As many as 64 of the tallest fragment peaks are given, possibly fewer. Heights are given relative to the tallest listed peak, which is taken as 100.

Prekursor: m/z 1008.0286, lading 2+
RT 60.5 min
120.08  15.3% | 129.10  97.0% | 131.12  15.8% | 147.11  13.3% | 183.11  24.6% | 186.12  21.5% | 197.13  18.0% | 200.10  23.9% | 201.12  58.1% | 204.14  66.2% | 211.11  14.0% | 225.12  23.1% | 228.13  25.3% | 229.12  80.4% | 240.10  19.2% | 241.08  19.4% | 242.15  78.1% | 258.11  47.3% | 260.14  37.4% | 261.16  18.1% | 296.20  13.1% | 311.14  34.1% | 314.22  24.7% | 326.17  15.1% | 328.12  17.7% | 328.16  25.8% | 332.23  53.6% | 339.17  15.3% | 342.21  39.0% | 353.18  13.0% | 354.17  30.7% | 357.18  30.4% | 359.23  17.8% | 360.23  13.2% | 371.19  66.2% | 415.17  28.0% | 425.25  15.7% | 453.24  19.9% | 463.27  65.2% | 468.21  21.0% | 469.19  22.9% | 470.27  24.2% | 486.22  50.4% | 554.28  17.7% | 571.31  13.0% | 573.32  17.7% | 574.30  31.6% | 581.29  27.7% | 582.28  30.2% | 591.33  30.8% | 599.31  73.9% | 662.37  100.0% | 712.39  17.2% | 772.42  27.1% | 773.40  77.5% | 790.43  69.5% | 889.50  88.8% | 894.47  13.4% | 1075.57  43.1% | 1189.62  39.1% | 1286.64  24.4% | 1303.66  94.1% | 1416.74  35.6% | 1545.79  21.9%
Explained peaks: 662.37 y6; 129.10 y1-H2O; 1303.66 y11; 889.50 y8; 229.12 b2; 242.15 internal-LQ; 773.40 y13++; 599.31 b5; 790.43 y7; 204.14 y2; 371.19 internal-LQE; 463.27 y4; 201.12 a2; 332.23 y3; 486.22 internal-DLQE; 258.11 internal-QE; 1075.57 y9; 1189.62 y10; 342.21 b3; 260.14 internal-MK; 1416.74 y12; 574.30 y5-NH3; 591.33 y5; 357.18 internal-DLQ; 582.28 b5-NH3; 415.17 internal-NNW; 581.29 b5-H2O; 328.16 internal-QAQ; 228.13 internal-IN; 314.22 y3-H2O; 1286.64 y11-NH3; 470.27 b4; 200.10 internal-QA; 1545.79 y13; 186.12 y2-H2O; 453.24 b4-NH3; 240.10 internal-QE-H2O; 712.39 b6; 211.11 b2-H2O; 147.11 y1; 353.18 internal-LQE-H2O; 571.31 a5
Candidates: {"LDLQEINNWVQAQMKGK": "99%"}
Molecular formula: C88H143N25O27S
Theoretical neutral mass: 2014.0306 Da
Mass error: +6.0 ppm
Bonds covered: 15 of 16
Organism: Homo sapiens
Measured neutral mass: 2014.043 Da
Residues the ladder does not order: L1-D2

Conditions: The sample analysed here came from Homo sapiens. Digestion protease: trypsin. Tandem mass spectra were obtained by HCD.